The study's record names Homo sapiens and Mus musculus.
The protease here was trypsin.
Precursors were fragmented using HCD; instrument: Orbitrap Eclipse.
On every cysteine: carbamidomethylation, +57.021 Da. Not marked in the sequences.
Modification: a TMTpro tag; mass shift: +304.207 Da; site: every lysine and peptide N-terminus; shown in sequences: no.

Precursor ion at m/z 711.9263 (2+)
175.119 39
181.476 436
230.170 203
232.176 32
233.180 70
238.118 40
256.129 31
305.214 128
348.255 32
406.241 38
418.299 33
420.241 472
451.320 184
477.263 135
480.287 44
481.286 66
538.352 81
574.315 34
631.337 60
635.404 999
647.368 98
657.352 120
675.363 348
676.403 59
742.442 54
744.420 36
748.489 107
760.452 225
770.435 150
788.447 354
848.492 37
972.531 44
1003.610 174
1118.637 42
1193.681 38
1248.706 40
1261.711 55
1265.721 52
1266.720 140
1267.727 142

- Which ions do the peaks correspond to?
  y(3) at 635.404; b(1) at 420.241; b(5) at 788.447; b(4) at 675.363; a(5) at 760.452; y(1) at 451.320; y(7) at 1003.610; b(5)-H2O at 770.435; b(2) at 477.263; whole tag at 305.214; b(4)-H2O at 657.352; y(4) at 748.489; a(4) at 647.368; y(2) at 538.352; b(7) at 972.531; internal-GPT-H2O at 238.118; b(3) at 574.315; internal-GPT at 256.129

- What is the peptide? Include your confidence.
  DGPTLPSK
Estimated probability: 99%

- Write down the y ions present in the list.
  y1, y2, y3, y4 and y7.

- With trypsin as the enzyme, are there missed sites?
  Count: 0.

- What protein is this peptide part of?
  Sodium/potassium/calcium exchanger 2 (Slc24a2, Q8BUN9, Mus musculus), residues 319 to 326.

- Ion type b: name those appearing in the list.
  b1, b2, b3, b4, b5 and b7.